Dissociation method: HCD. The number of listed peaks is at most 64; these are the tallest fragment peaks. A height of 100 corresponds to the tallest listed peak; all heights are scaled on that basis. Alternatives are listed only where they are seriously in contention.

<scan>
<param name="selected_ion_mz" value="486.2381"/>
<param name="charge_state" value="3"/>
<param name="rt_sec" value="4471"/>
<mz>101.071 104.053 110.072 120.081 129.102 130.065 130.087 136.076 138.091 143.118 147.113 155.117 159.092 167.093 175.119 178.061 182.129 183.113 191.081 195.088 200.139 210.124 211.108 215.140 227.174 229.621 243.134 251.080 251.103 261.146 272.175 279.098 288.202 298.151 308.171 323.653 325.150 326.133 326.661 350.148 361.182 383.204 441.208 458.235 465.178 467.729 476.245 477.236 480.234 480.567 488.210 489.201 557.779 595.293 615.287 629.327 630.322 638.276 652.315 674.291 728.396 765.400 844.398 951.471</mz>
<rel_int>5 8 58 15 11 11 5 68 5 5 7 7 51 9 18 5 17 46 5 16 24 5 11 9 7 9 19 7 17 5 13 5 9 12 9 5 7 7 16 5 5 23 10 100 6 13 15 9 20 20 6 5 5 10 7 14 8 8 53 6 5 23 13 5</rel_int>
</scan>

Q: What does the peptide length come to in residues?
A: A total of 12 residues.

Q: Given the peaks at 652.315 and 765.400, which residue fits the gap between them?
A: Observed 113.085, residue mass 113.084, matched to leucine or isoleucine (L/I).

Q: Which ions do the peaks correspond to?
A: 458.235 y4; 136.076 imm Y; 110.072 imm H; 652.315 y6; 159.092 imm W; 200.139 a2; 383.204 y7²⁺; 765.400 y7; 480.567 precursor-H2O³⁺+i; 480.234 precursor-H2O³⁺; 175.119 y1; 251.103 int. DY-CO; 195.088 int. GH; 326.661 y6²⁺; 476.245 y8²⁺; 844.398 b7-H2O; 467.729 y8-NH3²⁺; 298.151 y5²⁺; 211.108 b2-NH3; 595.293 y5; 441.208 y4-NH3; 229.621 y4²⁺; 308.171 int. LGH; 167.093 int. GH-CO; 615.287 y10²⁺; 326.133 b3-NH3; 325.150 b3-H2O; 488.210 b4-H2O; 674.291 b5-H2O; 465.178 int. DYW; 361.182 y3; 951.471 y8; 210.124 b2-H2O; 101.071 a1; 557.779 y9²⁺; 279.098 int. DY; 489.201 b4-NH3; 350.148 int. YW

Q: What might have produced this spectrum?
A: QVDYWLGHPGER (confidence 99%)

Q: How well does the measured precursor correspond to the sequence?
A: Error +2.0 ppm vs. calculated m/z 486.2371.

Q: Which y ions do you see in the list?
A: y1, y3, y4, y5, y6, y7, y8, y9 and y10.